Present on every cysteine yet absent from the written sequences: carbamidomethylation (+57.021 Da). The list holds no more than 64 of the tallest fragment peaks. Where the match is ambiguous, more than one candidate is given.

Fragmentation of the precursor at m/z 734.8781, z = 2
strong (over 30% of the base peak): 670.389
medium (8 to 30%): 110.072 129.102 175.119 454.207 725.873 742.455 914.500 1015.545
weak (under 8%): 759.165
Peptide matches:
1. TSGAHTGDIAAAQLR	90%
Precursor error: -0.9 ppm
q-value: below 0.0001
Protein: Triosephosphate isomerase (tpiA, A1BA25)
Protein positions: 68-82
Residues whose order the peaks leave open: T1-H5, G7-D8, I9-L14
Ions assigned: {"y10": 1015.545, "y1": 175.119, "y9": 914.500, "precursor-H2O++": 725.873, "immonium H": 110.072, "b5": 454.207, "y7": 742.455}

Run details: The sample derives from Paracoccus denitrificans PD1222. Proteins were proteolysed with trypsin. Measurements were performed with Q Exactive as the instrument.